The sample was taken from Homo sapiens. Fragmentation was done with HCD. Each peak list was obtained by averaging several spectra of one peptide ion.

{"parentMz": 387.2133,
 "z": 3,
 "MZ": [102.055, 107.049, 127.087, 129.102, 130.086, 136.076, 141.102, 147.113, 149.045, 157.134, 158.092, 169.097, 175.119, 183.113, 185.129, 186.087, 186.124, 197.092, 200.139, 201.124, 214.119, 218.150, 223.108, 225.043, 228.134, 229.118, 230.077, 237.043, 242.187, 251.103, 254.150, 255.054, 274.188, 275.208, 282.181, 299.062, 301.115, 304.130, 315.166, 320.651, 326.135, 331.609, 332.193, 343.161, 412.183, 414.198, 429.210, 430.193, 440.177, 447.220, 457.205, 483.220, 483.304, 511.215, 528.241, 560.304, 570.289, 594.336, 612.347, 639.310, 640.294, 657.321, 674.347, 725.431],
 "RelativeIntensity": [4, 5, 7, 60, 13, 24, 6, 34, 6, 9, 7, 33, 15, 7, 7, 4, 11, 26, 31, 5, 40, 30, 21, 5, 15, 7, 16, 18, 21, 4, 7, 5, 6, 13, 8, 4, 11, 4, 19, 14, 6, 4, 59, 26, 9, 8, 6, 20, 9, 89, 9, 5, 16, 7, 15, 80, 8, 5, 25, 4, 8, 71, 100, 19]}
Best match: RMVVNIDNAK
Certainty: 99%
Mods: none; Molecular formula: C48H86N16O15S; Monoisotopic mass: 1158.6179 Da; From protein: Keratin, type I cuticular Ha2 (KRT32, Q14532); Residues: 166-175; Species: Homo sapiens; Residues the ladder does not order: R1-V4
Peaks accounted for: y1-H2O (129.102), y1-NH3 (130.086), y1 (147.113), NA-CO internal (158.092), NA internal (186.087), VN-CO internal (186.124), y2-H2O (200.139), y2-NH3 (201.124), VN internal (214.119), y2 (218.150), NI internal (228.134), ID internal (229.118), DN internal (230.077), DNA internal (301.115), y3-NH3 (315.166), y3 (332.193), NID internal (343.161), IDNA internal (414.198), y4-H2O (429.210), y4-NH3 (430.193), y4 (447.220), NIDN internal (457.205), y5 (560.304), y6-NH3 (657.321), y6 (674.347)